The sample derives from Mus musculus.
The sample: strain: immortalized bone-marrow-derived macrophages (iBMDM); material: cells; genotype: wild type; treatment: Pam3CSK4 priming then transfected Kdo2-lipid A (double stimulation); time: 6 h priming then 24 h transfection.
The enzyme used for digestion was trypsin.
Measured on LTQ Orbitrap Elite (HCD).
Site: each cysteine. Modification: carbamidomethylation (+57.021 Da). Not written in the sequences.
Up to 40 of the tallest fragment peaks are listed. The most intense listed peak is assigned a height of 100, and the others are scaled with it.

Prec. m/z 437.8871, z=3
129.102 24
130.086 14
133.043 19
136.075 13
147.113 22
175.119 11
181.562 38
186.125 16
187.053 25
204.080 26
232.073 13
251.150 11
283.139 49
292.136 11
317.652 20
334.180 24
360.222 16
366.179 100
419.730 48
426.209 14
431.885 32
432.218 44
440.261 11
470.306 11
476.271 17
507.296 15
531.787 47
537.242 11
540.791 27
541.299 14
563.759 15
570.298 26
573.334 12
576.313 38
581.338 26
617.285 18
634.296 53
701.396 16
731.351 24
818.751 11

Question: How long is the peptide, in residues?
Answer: Residues: 11.

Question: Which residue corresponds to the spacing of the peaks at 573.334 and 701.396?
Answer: The peaks are 128.062 apart, matching glutamine (Q) with residue mass 128.059.

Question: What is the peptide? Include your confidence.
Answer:
#1 CAELHQNVNVK (firm)

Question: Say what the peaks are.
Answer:
| m/z | ion |
|---|---|
| 129.10 | y1-H2O |
| 130.09 | y1-NH3 |
| 133.04 | a1 |
| 147.11 | y1 |
| 204.08 | a2 |
| 232.07 | b2 |
| 360.22 | y3 |
| 419.73 | y7++ |
| 431.89 | p-H2O+++ |
| 432.22 | p-NH3+++ |
| 476.27 | y8++ |
| 531.79 | y9-H2O++ |
| 540.79 | y9++ |
| 573.33 | y5 |
| 576.31 | y10++ |
| 701.40 | y6 |